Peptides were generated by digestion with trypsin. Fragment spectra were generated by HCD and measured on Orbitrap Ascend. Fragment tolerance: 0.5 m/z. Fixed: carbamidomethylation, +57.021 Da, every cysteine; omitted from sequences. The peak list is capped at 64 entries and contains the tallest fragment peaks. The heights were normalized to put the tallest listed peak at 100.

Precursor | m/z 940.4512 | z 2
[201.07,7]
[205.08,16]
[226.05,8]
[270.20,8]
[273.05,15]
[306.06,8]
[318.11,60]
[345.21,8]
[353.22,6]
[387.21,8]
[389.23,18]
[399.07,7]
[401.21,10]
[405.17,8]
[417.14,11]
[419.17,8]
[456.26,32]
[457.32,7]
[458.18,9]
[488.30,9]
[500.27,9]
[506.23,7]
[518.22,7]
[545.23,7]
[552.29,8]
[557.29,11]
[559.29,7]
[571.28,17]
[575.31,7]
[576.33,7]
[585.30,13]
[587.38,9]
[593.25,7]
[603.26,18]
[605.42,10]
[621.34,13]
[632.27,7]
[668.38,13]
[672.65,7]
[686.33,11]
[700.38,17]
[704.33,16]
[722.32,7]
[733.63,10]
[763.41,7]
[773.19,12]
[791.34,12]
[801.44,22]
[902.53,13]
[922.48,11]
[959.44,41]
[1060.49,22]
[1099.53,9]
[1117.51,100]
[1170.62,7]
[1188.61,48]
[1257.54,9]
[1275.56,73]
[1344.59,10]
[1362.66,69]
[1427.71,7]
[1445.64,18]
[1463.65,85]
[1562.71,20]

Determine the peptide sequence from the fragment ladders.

The precursor has m/z 940.4512 and charge 2+, which gives a neutral mass of 1878.888 Da.

We read the y series from the C-terminus, starting from water plus a proton (19.018):
y? 226.05: +207.03 = a gap, left open
y? 456.26: +230.21 = tentatively D + D, or E + T, or M + V, order unknown
y? 571.28: +115.02 = D
y? 700.38: +129.10 = E
y? 801.44: +101.06 = T
y? 902.53: +101.09 = T
y? 959.44: +56.91 = G
y? 1060.49: +101.05 = T
y? 1117.51: +57.02 = G
y? 1188.61: +71.10 = A
y? 1275.56: +86.95 = S
y? 1362.66: +87.10 = S
y? 1463.65: +100.99 = T
y? 1562.71: +99.06 = V
Interval from the last y ion to the full peptide (MH+): 317.19 = tentatively M + W, order unknown

The b series is read from the N-terminus and starts from a proton (1.007):
b2 205.08: +204.07 = tentatively F + G, or G + M(+15.99), order unknown
b3 318.11: +113.03 = L/I
b4 417.14: +99.03 = V
b5 518.22: +101.08 = T
b6 605.42: +87.20 = S
b8 763.41: +157.99 = tentatively A + S, or G + T, order unknown

What the steps support is {204.07}LVTSSAGTGTTED{230.21}{207.03}; they leave the rest open. Each L may be isoleucine.

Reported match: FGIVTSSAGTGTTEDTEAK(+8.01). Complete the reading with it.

FG accounts for the 204.07 gap (calc. 204.090).
TE accounts for the 230.21 gap (calc. 230.090).
AK(+8.01) accounts for the 207.03 gap (calc. 207.146).
The whole peptide comes to 1878.894 Da, against 1878.888 measured.

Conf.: 0.99
Fragment annotation:
205.08 → b2
226.05 → y2
318.11 → b3
389.23 → a4
417.14 → b4
456.26 → y4
457.32 → y4 isotope
500.27 → b5-H2O
518.22 → b5
559.29 → y11++
571.28 → y5
587.38 → b6-H2O
605.42 → b6
700.38 → y6
763.41 → b8
801.44 → y7
902.53 → y8
959.44 → y9
1060.49 → y10
1099.53 → y11-H2O
1117.51 → y11
1170.62 → y12-H2O
1188.61 → y12
1257.54 → y13-H2O
1275.56 → y13
1344.59 → y14-H2O
1362.66 → y14
1445.64 → y15-H2O
1463.65 → y15
1562.71 → y16